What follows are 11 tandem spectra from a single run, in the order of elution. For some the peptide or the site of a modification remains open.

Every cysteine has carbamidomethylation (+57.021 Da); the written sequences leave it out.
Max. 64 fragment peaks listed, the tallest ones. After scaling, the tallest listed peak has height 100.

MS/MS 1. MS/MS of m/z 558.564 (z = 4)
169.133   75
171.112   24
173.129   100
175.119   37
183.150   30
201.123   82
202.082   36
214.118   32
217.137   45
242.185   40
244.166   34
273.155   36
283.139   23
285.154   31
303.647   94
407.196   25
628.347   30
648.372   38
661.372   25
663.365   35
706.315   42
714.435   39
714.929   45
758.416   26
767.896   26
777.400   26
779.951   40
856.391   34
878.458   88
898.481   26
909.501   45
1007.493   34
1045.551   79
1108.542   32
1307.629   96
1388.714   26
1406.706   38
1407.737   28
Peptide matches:
* LSGGVAVIKVGAATETELKEMK 90%
Modifications: none
Chemical formula: C97H171N25O32S
Matched intensity: 46%
Bonds covered: 11 of 21
Explained peaks: a2 (173.129) | b2 (201.123) | SGG internal (202.082) | GGV internal (214.118) | GGVA internal (285.154) | y3 (407.196) | y5 (648.372) | y14++ (767.896) | y6 (777.400) | y7 (878.458) | y17++ (909.501) | y8 (1007.493) | y9 (1108.542) | y12 (1307.629) | y13-H2O (1388.714) | y13 (1406.706)

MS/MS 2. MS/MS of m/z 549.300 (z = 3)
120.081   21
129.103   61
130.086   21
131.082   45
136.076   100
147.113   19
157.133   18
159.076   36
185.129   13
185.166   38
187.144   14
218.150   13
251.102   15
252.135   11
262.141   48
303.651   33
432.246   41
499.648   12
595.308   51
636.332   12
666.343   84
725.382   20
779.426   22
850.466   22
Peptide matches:
* IVNEPTAAALAYGLDK 99%
Modifications: none
Chemical formula: C74H120N18O24
Matched intensity: 74%
Bonds covered: 8 of 15
Explained peaks: y1-H2O (129.103) | y1-NH3 (130.086) | Y immonium (136.076) | y1 (147.113) | AL-CO internal (157.133) | AL internal (185.129) | a2 (185.166) | y2 (262.141) | y4 (432.246) | y5 (595.308) | b6-H2O (636.332) | y6 (666.343) | b7 (725.382) | y7 (779.426) | y8 (850.466)

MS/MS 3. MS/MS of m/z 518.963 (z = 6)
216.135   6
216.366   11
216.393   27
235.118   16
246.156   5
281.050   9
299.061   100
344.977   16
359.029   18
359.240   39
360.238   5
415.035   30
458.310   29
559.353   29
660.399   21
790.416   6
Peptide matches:
* SKPHVNIGTIGHVDHGKTTLTAAITTVLAR 60%
Explained peaks: b2 (216.135) | y2 (246.156) | y3 (359.240) | y4 (458.310) | y5 (559.353) | y6 (660.399)

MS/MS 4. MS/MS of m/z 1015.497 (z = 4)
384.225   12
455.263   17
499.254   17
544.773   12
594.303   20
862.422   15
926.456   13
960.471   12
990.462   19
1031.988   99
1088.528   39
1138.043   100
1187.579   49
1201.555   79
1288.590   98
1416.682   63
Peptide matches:
* ALAQAGFDSVQVVEAQAVPDPDFSTVKSPNPENQEAFR 90%
Modifications: none
Chemical formula: C178H272N48O61
Matched intensity: 88%
Bonds covered: 11 of 37
Explained peaks: b4 (384.225) | b5 (455.263) | b10 (960.471) | y8 (990.462) | y18++ (1031.988) | b11 (1088.528) | y20++ (1138.043) | y21++ (1187.579) | y10 (1201.555) | y11 (1288.590) | y12 (1416.682)

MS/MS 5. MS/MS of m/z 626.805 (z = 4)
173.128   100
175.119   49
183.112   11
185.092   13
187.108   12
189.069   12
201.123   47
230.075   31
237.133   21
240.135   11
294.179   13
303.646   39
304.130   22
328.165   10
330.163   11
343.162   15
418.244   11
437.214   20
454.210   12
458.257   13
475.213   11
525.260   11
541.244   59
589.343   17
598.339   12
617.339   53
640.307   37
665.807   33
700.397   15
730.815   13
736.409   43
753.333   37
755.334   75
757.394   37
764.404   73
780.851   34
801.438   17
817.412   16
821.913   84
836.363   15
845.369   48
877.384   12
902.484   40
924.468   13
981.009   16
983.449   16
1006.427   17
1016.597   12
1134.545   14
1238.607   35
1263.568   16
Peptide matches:
* LRPSYFPFTEPSVEVDVSCFK 90%
Modifications: only the fixed ones
Chemical formula: C116H170N26O34S
Matched intensity: 35%
Bonds covered: 9 of 20
Explained peaks: b3-H2O++ (175.119) | y2 (294.179) | y3 (454.210) | PFTE internal (475.213) | y4 (541.244) | a5 (589.343) | b5 (617.339) | y5 (640.307) | a6 (736.409) | y6 (755.334) | b6 (764.404) | y8 (983.449) | b10 (1238.607)

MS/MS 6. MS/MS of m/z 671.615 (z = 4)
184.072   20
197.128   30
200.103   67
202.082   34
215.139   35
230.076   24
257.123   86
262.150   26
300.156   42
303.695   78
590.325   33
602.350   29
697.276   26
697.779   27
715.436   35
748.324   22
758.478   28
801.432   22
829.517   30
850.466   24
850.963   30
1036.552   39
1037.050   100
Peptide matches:
* AQGIEIGDSLVEEDKLDIAKDLLAK 60%
Explained peaks: b2 (200.103) | b3 (257.123) | GIE internal (300.156) | y7 (758.478) | y15++ (850.466) | y15++ M+1 (850.963) | y19++ (1036.552)

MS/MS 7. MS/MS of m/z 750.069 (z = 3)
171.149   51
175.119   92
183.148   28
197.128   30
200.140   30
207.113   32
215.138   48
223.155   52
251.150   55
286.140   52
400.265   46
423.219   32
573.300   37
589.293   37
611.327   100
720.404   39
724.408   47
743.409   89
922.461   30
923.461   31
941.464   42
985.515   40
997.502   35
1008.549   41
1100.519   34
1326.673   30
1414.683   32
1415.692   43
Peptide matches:
* HIEVQILGDSFGNIIHLGER selected as M+1 90%
Modifications: none
Chemical formula: C100H159N29O30
Matched intensity: 44%
Bonds covered: 7 of 19
Explained peaks: y1 (175.119) | a2 (223.155) | b2 (251.150) | LGD internal (286.140) | y5 (611.327) | b6 (720.404) | y6 (724.408) | y9 (1008.549) | y13 (1414.683) | y13 M+1 (1415.692)

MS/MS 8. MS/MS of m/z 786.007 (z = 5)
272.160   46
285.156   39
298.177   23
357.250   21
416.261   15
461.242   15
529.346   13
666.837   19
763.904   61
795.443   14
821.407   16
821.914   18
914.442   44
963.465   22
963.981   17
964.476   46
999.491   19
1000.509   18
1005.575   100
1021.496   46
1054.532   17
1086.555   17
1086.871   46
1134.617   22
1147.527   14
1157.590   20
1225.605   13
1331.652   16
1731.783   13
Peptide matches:
* LSALQGVPVTYVFTHDSIAVGEDGPTHEPIEHLAGLR 90%
Modifications: none
Chemical formula: C176H273N47O55
Matched intensity: 63%
Bonds covered: 13 of 36
Explained peaks: b3 (272.160) | QGV internal (285.156) | PVT internal (298.177) | y4 (416.261) | y5 (529.346) | y14++ (763.904) | y7 (795.443) | y15++ (821.407) | y15++ M+1 (821.914) | y17++ (914.442) | y18++ (963.981) | y19++ (999.491) | b19++ (1000.509) | y9 (1005.575) | y30+++ (1086.555) | y10 (1134.617) | y23++ (1225.605)

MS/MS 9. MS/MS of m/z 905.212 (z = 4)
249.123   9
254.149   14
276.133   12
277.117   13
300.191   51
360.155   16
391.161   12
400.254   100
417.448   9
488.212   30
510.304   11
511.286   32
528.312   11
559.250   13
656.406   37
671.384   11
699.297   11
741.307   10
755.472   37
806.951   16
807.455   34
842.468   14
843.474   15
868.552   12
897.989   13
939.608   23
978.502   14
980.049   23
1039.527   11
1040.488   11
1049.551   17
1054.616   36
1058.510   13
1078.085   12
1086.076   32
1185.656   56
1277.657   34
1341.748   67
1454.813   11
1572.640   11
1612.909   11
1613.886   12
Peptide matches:
* TVVWNGPM(ox)GVFENPDFQAGTIGVMDAIVKQPGVK 90%
Modifications: oxidation on M8
Chemical formula: C163H253N41O48S2
Matched intensity: 77%
Bonds covered: 15 of 33
Explained peaks: FE-CO internal (249.123) | PGV internal (254.149) | FQ internal (276.133) | FE internal (277.117) | b3 (300.191) | PDF internal (360.155) | FEN internal (391.161) | y4 (400.254) | FENP internal (488.212) | y5-NH3 (511.286) | y5 (528.312) | PDFQA internal (559.250) | y6 (656.406) | y13++ (671.384) | y7 (755.472) | y16++ (806.951) | y17++ (842.468) | y8 (868.552) | y18-NH3++ (897.989) | y9 (939.608) | y19++ (980.049) | b10-NH3 (1040.488) | y10 (1054.616) | y21++ (1086.076) | y11 (1185.656) | y13 (1341.748) | y14 (1454.813) | y16 (1612.909)

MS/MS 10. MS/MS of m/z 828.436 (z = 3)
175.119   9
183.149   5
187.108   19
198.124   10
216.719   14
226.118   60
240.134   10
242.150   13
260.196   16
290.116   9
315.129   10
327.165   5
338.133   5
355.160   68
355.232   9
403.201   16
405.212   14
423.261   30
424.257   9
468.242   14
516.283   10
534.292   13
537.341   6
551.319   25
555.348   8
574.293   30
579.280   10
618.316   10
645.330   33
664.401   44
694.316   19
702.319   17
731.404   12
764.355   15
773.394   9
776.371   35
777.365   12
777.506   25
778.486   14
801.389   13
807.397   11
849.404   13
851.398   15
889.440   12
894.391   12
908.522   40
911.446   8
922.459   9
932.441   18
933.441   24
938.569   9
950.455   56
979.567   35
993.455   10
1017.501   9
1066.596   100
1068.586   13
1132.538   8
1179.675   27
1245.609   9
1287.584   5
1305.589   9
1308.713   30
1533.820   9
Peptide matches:
* VSANGKEYTPQEISAMILQYLK 99%
Modifications: none
Chemical formula: C111H179N27O35S
Matched intensity: 63%
Bonds covered: 12 of 21
Explained peaks: b2 (187.108) | PQ-CO internal (198.124) | PQ internal (226.118) | b3-H2O (240.134) | LQ internal (242.150) | y2 (260.196) | SAM internal (290.116) | TPQ internal (327.165) | b4-NH3 (355.160) | ILQ internal (355.232) | ISAM internal (403.201) | LQY internal (405.212) | y3 (423.261) | PQEI internal (468.242) | y4-NH3 (534.292) | y4 (551.319) | b11-H2O++ (579.280) | y5 (664.401) | b8 (849.404) | y7 (908.522) | a9 (922.459) | b9-H2O (932.441) | b9-NH3 (933.441) | b9 (950.455) | y8 (979.567) | y9 (1066.596) | y10 (1179.675) | b12-NH3 (1287.584) | y11 (1308.713) | y13 (1533.820)

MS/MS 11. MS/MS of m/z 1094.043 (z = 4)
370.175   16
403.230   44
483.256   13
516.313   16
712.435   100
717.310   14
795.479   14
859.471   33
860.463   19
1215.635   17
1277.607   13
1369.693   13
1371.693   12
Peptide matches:
* GTAASIVYGAFEQIKEATGNDALEVFEQAM(ox)ENIM(ox)PVLEVR 60%
Explained peaks: b5-H2O (370.175) | y3 (403.230) | b6-H2O (483.256) | y4 (516.313) | y6 (712.435) | y7 (859.471) | y10 (1215.635) | b13-H2O (1277.607)

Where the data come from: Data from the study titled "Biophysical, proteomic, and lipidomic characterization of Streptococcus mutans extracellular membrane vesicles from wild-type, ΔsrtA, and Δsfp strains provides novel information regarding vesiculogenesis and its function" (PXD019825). Taxonomy: Streptococcus mutans serotype C. Protease used: trypsin. Instrument of acquisition: Q Exactive HF.